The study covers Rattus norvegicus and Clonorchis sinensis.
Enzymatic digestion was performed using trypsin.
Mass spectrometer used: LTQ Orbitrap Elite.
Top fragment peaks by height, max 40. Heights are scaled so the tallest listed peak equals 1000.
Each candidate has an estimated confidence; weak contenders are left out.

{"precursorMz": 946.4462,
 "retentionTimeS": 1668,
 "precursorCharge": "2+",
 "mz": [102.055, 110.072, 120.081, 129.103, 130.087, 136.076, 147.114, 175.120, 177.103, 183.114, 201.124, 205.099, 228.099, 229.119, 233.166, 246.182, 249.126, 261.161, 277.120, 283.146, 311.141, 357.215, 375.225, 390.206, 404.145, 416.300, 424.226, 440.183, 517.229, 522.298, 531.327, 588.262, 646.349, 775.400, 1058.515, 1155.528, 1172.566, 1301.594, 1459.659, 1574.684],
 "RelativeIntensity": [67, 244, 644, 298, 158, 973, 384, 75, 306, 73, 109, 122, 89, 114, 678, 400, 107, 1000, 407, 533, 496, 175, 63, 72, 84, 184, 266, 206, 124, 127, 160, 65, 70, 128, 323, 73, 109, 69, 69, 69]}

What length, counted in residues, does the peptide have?
Residue count: 17.

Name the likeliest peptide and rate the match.
GFIDGTENPADEDDRIK [99%]

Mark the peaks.
147.114 [y1]; 416.300 [y3]; 531.327 [y4]; 646.349 [y5]; 775.400 [y6]; 1058.515 [y9]; 1172.566 [y10]; 1301.594 [y11]; 1459.659 [y13]; 1574.684 [y14]; 205.099 [b2]; 129.103 [y1-H2O]; 130.087 [y1-NH3]; 1155.528 [y10-NH3]; 177.103 [a2]; 102.055 [imm E]; 120.081 [imm F]

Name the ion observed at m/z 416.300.
The peak at m/z 416.300 comes from y3, that is, the last 3 residues (RIK), charge 1+.

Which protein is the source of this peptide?
Dye-decolorizing peroxidase YfeX (CSKR_106515, A0A419PJB7, Clonorchis sinensis), residues 333 to 349.